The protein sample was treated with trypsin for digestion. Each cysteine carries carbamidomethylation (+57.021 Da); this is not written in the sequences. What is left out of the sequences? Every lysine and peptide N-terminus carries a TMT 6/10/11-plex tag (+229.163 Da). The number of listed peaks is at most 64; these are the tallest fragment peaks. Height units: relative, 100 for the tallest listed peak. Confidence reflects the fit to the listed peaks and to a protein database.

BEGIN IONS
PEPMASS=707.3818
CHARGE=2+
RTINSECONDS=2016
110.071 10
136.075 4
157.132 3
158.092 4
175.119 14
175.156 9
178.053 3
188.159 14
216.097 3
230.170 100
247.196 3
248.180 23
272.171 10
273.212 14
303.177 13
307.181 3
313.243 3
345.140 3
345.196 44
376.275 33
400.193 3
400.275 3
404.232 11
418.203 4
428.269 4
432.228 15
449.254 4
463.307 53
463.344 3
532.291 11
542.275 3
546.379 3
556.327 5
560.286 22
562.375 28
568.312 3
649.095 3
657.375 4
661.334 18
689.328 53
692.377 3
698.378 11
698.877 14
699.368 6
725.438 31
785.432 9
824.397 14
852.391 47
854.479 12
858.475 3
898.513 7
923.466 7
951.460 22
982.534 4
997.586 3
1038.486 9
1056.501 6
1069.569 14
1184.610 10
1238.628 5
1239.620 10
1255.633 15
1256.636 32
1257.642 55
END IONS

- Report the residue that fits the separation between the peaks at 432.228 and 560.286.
  That is a gap of 128.058, so it matches glutamine (Q) (residue mass 128.059).

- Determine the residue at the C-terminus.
  Residue: lysine (K).

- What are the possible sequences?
  DSQEYVSK (very strong)

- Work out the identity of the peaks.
  376.28 is y1 | 463.31 is y2 | 562.38 is y3 | 725.44 is y4 | 854.48 is y5 | 982.53 is y6 | 1069.57 is y7 | 345.20 is b1 | 432.23 is b2 | 560.29 is b3 | 689.33 is b4 | 852.39 is b5 | 951.46 is b6 | 1038.49 is b7 | 542.28 is b3-H2O | 404.23 is a2 | 532.29 is a3 | 661.33 is a4 | 824.40 is a5 | 923.47 is a6 | 698.38 is precursor-H2O++ | 216.10 is internal SQ | 345.14 is internal SQE | 136.08 is imm(Y) | 230.17 is tag ion | 698.88 is precursor-H2O++ M+1

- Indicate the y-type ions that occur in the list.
  y1, y2, y3, y4, y5, y6 and y7.